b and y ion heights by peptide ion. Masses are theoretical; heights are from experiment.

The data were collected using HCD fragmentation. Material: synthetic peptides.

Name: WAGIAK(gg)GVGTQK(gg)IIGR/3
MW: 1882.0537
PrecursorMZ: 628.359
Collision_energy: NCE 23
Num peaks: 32
175.119 2 y1
232.140 10 y2
258.124 22 b2
315.145 6 b3
345.224 7 y3
350.727 2 y5²⁺
414.756 3 y6²⁺
428.229 7 b4
458.309 6 y4
465.280 4 y7²⁺
493.791 8 y8²⁺
499.266 3 b5
528.285 1 b10²⁺
571.836 11 y10²⁺
592.315 1 b11²⁺
692.905 13 y11²⁺
700.446 6 y5
713.383 4 b12²⁺
728.423 46 y12²⁺
741.404 5 b6
769.926 5 b13²⁺
784.965 9 y13²⁺
798.426 2 b7
813.476 100 y14²⁺
826.468 6 b14²⁺
828.505 2 y6
848.995 29 y15²⁺
854.978 2 b15²⁺
897.494 4 b8
954.516 1 b9
986.574 7 y8
1142.664 4 y10

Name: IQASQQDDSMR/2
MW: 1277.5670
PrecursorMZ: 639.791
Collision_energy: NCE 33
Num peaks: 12
175.119 9 y1
242.150 48 b2
313.187 14 b3
393.191 12 y3
508.218 10 y4
583.249 2 y10²⁺
623.245 14 y5
751.304 19 y6
879.362 11 y7
966.395 39 y8
1037.432 100 y9
1165.490 4 y10

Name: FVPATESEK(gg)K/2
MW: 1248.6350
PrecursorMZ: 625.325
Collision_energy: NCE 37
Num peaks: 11
147.113 7 y1
247.144 11 b2
389.251 55 y2
418.211 1 y6²⁺
502.256 47 y8²⁺
518.293 12 y3
605.325 50 y4
734.368 27 y5
835.416 100 y6
906.453 74 y7
1003.505 75 y8

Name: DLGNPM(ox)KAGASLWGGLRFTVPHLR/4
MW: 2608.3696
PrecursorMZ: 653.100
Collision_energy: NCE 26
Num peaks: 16
175.119 6 y1
229.118 38 b2
286.140 6 b3
400.183 19 b4
480.274 12 y12³⁺
522.315 12 y4
529.750 12 b11²⁺
626.867 56 y11²⁺
719.907 88 y12²⁺
737.405 81 y20³⁺
775.420 12 y21³⁺
776.449 19 y13²⁺
794.427 100 y22³⁺
819.965 19 y14²⁺
855.484 6 y15²⁺
883.994 12 y16²⁺

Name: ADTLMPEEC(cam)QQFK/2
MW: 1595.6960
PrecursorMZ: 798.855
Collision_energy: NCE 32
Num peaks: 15
147.113 2 y1
187.071 4 b2
288.119 38 b3
294.181 3 y2
401.203 14 b4
422.240 3 y3
533.237 16 y8²⁺
550.298 3 y4
598.757 3 y9²⁺
710.329 9 y5
839.372 10 y6
968.414 6 y7
1065.467 100 y8
1196.507 16 y9
1309.592 2 y10

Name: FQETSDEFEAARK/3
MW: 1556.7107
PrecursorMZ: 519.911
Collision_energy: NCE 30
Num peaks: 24
147.113 8 y1
223.148 3 y4²⁺
276.134 29 b2
287.669 3 y5²⁺
303.214 4 y2
361.203 11 y6²⁺
374.251 10 y3
405.177 6 b3
425.725 8 y7²⁺
445.288 32 y4
483.238 7 y8²⁺
506.225 1 b4
526.754 23 y9²⁺
574.331 40 y5
577.278 43 y10²⁺
641.799 100 y11²⁺
705.828 13 y12²⁺
708.284 3 b6
721.399 27 y6
837.326 5 b7
850.442 12 y7
965.469 8 y8
1052.501 12 y9
1153.548 3 y10

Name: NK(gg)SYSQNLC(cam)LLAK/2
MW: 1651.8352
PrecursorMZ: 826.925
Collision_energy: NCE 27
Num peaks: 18
147.113 9 y1
218.150 22 y2
331.234 14 y3
357.188 53 b2
444.220 21 b3
444.318 8 y4
604.349 14 y5
607.283 10 b4
717.433 8 y6
769.903 57 y12²⁺
831.476 14 y7
959.534 16 y8
1046.566 53 y9
1049.501 10 b8
1209.630 45 y10
1296.662 100 y11
1435.700 10 b11
1506.737 5 b12

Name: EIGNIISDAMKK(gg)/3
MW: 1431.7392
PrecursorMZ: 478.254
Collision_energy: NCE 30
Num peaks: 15
243.134 10 b2
261.156 14 y1
300.155 1 b3
353.681 2 y5²⁺
389.251 26 y2
414.198 18 b4
453.739 7 y7²⁺
520.291 19 y3
527.282 25 b5
567.303 2 y9²⁺
591.328 28 y4
706.355 26 y5
793.387 100 y6
906.471 18 y7
1019.555 2 y8

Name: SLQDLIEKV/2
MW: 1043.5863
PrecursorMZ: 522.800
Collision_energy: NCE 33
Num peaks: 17
118.086 10 y1
201.123 72 b2
246.181 79 y2
301.200 3 y5²⁺
329.182 15 b3
375.224 60 y3
422.742 7 y7²⁺
444.209 21 b4
479.284 3 y8²⁺
488.308 43 y4
557.293 13 b5
601.392 33 y5
670.377 4 b6
716.419 68 y6
799.420 3 b7
844.477 100 y7
957.562 3 y8

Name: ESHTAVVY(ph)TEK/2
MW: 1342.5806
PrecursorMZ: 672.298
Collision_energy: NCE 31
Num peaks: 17
147.113 36 y1
276.155 16 y2
354.141 42 b3
377.203 24 y3
455.188 18 b4
526.226 20 b5
564.260 72 y9²⁺
607.776 20 y10²⁺
620.233 49 y4
625.294 20 b6
719.301 58 y5
724.362 7 b7
818.370 61 y6
889.407 96 y7
967.392 5 b8
990.454 100 y8
1127.513 4 y9

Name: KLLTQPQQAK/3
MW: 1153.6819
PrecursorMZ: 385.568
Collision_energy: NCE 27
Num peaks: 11
147.113 7 y1
218.150 7 y2
242.186 7 b2
286.164 47 y5²⁺
346.208 17 y3
355.270 18 b3
456.318 19 b4
474.267 12 y4
571.320 100 y5
584.377 6 b5
681.429 1 b6

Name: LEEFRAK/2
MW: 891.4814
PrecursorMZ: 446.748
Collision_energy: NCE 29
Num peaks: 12
147.113 5 y1
218.150 2 y2
243.134 31 b2
325.685 4 y5²⁺
372.177 2 b3
374.251 4 y3
390.206 11 y6²⁺
521.319 27 y4
650.362 100 y5
675.346 2 b5
746.383 2 b6
779.405 71 y6

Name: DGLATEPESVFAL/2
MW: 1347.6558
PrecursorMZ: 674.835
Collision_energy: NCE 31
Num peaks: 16
132.102 65 y1
173.056 7 b2
203.139 100 y2
286.140 75 b3
350.207 25 y3
357.177 34 b4
458.225 13 b5
536.308 6 y5
587.267 34 b6
762.403 56 y7
813.362 5 b8
891.446 3 y8
900.395 16 b9
999.463 40 b10
1146.531 13 b11
1217.568 5 b12